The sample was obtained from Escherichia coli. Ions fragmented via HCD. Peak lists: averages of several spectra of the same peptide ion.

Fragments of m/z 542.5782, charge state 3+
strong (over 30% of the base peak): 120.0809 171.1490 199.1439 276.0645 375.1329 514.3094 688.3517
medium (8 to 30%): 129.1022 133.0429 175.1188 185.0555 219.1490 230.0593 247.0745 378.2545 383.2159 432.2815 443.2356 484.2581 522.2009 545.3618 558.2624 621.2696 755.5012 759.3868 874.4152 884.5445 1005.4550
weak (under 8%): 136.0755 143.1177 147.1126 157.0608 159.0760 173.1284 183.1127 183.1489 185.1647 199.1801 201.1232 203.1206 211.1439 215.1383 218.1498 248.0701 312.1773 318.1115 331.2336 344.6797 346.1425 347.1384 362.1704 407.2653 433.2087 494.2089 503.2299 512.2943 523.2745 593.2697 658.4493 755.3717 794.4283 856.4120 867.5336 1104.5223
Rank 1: C(cam)DVFVMDAFGTAHR, probability 99%
Chemical formula: C70H104N20O21S2; Theoretical neutral mass: 1624.7126 Da; Backbone bonds with an ion: 11 of 13; From protein: Phosphoglycerate kinase (pgk, P0A799); Taxon: Escherichia coli; Residues whose order the peaks leave open: C1-D2, F9-G10
Fragment ions:
F immonium 120.0809
a1 133.0429
int. GT 159.0760
y1 175.1188
int. MD 247.0745
a2 248.0701
b2 276.0645
y2 312.1773
int. MDA 318.1115
y6^2 344.6797
int. VMD 346.1425
a3 347.1384
int. DVF 362.1704
b3 375.1329
y3 383.2159
y4 484.2581
a4 494.2089
y9^2 503.2299
b4 522.2009
y5-H2O 523.2745
a5 593.2697
b5 621.2696
y6 688.3517
y7 759.3868
y8-H2O 856.4120
y8 874.4152
y9 1005.4550
y10 1104.5223